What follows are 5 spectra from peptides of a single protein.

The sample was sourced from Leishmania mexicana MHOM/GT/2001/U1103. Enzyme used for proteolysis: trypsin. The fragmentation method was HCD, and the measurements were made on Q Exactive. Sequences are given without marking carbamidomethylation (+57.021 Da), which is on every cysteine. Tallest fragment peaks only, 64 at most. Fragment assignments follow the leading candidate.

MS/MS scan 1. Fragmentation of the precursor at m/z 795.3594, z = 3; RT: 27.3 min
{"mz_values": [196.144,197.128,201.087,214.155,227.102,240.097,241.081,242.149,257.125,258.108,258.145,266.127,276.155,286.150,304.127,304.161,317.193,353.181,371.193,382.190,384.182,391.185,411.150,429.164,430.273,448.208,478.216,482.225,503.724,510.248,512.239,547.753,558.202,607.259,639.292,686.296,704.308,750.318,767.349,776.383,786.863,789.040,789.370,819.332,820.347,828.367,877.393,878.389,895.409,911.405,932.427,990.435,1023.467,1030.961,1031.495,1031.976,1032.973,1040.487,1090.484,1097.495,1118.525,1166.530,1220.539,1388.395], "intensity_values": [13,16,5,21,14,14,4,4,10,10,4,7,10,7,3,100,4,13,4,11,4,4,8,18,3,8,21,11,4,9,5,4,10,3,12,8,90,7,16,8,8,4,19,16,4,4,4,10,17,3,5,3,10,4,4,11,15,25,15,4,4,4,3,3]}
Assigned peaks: 201.087 is internal-AE, 227.102 is internal-PE, 240.097 is internal-QE-H2O, 257.125 is internal-QQ, 258.108 is internal-QE, 258.145 is y_2-H2O, 266.127 is internal-HQ, 276.155 is y_2, 304.127 is y_5++, 382.190 is b_3, 384.182 is b_6++, 391.185 is y_3, 429.164 is internal-DPES, 448.208 is b_7++, 478.216 is y_4, 503.724 is b_8-NH3++, 510.248 is b_4, 512.239 is b_8++, 547.753 is b_9++, 558.202 is internal-PESDE, 607.259 is y_5, 639.292 is b_5, 686.296 is y_6-H2O, 704.308 is y_6, 750.318 is b_6-NH3, 767.349 is b_6, 789.370 is prec-H2O+++, 819.332 is y_7, 877.393 is b_7-H2O, 878.389 is b_7-NH3, 895.409 is b_7, 932.427 is y_8, 1023.467 is b_8, 1090.484 is y_10
Proposed peptide: LMHQEQQQAAEGTLDPESDEK, probability 99%

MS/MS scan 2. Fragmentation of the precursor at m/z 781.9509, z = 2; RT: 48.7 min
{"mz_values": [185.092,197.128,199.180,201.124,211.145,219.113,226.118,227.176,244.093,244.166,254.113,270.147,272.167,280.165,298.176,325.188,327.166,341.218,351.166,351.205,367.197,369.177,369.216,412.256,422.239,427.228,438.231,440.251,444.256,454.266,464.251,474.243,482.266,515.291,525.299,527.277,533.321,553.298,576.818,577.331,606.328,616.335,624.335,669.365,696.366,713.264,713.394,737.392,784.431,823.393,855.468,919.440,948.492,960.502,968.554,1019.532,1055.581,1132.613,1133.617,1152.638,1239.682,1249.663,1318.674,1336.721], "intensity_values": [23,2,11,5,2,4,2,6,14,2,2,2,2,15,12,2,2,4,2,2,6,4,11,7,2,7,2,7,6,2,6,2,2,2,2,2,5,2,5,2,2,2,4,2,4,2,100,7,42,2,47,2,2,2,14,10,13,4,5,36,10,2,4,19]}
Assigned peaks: 185.092 is internal-PS, 199.180 is a_2, 201.124 is internal-SL, 211.145 is internal-LP, 227.176 is b_2, 270.147 is internal-APT, 280.165 is internal-LPS-H2O, 298.176 is internal-LPS, 367.197 is internal-PTAP, 369.177 is internal-PSPS, 369.216 is internal-PSLA, 427.228 is y_4-NH3, 440.251 is internal-PSLAA, 444.256 is y_4, 515.291 is y_5, 553.298 is internal-PSPSLA, 576.818 is y_12++, 577.331 is b_6-H2O, 616.335 is y_6, 696.366 is y_7-NH3, 713.394 is y_7, 784.431 is y_8, 855.468 is y_9, 968.554 is y_10, 1055.581 is y_11, 1152.638 is y_12, 1336.721 is y_14
Proposed peptide: LLPSPSLAAPTAPATR, probability 99%

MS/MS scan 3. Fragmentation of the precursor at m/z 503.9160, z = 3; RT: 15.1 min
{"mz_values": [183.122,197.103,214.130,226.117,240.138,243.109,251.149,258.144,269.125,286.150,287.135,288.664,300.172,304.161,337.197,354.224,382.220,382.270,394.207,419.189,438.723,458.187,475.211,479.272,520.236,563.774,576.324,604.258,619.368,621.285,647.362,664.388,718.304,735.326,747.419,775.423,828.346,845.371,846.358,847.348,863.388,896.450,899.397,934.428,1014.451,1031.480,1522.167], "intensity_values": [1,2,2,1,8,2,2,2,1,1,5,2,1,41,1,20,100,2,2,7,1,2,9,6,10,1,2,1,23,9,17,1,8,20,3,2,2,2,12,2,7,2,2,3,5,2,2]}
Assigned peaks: 197.103 is b_2-NH3, 214.130 is b_2, 226.117 is internal-GPA, 240.138 is b_5++, 243.109 is internal-QN, 286.150 is y_2-H2O, 287.135 is y_2-NH3, 288.664 is b_6++, 304.161 is y_2, 354.224 is a_4, 382.220 is b_4, 394.207 is internal-PPAQ, 419.189 is y_3, 479.272 is b_5, 520.236 is y_4, 576.324 is b_6, 604.258 is y_5-NH3, 619.368 is a_7, 621.285 is y_5, 647.362 is b_7, 718.304 is y_6-NH3, 735.326 is y_6, 775.423 is b_8, 845.371 is y_7-H2O, 846.358 is y_7-NH3, 863.388 is y_7, 934.428 is y_8, 1014.451 is y_9-NH3, 1031.480 is y_9
Proposed peptide: RGPAPPAQNTTDER, probability 90%

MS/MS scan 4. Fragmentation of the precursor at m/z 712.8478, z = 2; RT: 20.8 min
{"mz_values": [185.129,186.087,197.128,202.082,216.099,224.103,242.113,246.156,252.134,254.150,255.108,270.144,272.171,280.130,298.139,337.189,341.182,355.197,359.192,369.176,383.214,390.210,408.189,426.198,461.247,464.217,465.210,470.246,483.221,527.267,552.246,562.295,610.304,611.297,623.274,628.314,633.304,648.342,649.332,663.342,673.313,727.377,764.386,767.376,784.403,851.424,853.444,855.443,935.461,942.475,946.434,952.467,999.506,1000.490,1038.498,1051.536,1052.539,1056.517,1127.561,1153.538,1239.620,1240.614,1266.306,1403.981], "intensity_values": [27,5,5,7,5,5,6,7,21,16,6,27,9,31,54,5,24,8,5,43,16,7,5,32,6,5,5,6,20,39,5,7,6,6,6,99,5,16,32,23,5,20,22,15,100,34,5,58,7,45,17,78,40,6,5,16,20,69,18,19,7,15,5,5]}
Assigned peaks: 186.087 is internal-AGG, 202.082 is internal-GGS, 216.099 is internal-GSA, 246.156 is y_2, 270.144 is a_3, 280.130 is b_3-H2O, 298.139 is b_3, 341.182 is a_4, 369.176 is b_4, 383.214 is y_3, 408.189 is b_5-H2O, 426.198 is b_5, 465.210 is b_6-H2O, 470.246 is y_4, 483.221 is b_6, 527.267 is y_5, 552.246 is b_7-H2O, 610.304 is y_6-H2O, 623.274 is b_8-H2O, 628.314 is y_6, 727.377 is y_7, 767.376 is y_8-NH3, 784.403 is y_8, 855.443 is y_9, 942.475 is y_10, 999.506 is y_11, 1038.498 is y_12-H2O, 1056.517 is y_12, 1127.561 is y_13
Proposed peptide: [-17.0265]-QSVAGGSAGVTGSHAR, probability 99%

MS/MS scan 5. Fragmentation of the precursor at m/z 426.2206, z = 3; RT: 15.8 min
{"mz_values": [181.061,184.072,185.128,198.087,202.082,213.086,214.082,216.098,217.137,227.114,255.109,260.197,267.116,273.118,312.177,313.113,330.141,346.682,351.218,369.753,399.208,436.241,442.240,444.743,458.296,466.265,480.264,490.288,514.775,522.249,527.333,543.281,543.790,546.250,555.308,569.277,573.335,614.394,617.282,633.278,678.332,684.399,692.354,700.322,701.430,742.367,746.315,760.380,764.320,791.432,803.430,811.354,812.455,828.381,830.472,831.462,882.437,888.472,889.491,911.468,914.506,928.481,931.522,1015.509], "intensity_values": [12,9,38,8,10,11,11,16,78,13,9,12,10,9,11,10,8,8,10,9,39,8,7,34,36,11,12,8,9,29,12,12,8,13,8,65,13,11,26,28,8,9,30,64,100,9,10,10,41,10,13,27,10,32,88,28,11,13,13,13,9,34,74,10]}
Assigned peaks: 214.082 is b_3-H2O, 255.109 is internal-GNT-H2O, 260.197 is y_2, 273.118 is internal-GNT, 351.218 is y_6++, 442.240 is internal-SRPT, 458.296 is y_4, 466.265 is y_8++, 514.775 is y_9-NH3++, 543.281 is y_10-NH3++, 614.394 is y_5, 684.399 is y_6-NH3, 701.430 is y_6, 812.455 is y_7-H2O, 830.472 is y_7, 931.522 is y_8
Proposed peptide: SSGNTESRPTLK, probability 99%

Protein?
Uncharacterized protein (LMXM_09_0760, E9AMS7).